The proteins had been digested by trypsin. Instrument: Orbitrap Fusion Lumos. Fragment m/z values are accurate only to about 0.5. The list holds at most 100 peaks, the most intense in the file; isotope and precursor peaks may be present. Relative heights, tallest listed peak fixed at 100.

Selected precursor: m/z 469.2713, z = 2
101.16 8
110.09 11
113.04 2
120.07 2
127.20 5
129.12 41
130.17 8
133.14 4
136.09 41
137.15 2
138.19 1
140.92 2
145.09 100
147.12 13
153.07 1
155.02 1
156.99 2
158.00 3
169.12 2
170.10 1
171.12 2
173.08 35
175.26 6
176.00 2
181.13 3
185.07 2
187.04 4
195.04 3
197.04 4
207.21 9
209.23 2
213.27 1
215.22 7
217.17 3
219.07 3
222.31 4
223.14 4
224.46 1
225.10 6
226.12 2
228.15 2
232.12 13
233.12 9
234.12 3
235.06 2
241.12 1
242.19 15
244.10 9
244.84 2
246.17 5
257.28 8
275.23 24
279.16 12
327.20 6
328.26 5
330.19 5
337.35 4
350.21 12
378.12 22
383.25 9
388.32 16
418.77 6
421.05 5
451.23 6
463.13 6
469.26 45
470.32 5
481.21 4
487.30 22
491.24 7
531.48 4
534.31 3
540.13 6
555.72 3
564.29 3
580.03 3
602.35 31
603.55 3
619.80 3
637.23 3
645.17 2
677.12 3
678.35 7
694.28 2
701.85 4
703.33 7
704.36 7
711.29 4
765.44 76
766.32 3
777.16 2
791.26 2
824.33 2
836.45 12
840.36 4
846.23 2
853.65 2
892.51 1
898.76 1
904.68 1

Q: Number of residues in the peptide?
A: 8 amino acid residues.

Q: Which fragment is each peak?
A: 147.12: y1, 275.23: y2, 388.32: y3, 487.30: y4, 244.10: y4++, 602.35: y5, 765.44: y6, 383.25: y6++, 836.45: y7, 173.08: b2, 451.23: b4, 129.12: y1-H2O, 257.28: y2-H2O, 145.09: a2, 136.09: immonium Y, 766.32: y6 M+1

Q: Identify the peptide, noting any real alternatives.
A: TAYDVLKK (0.99)

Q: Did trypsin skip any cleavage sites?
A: 1 missed, following K7.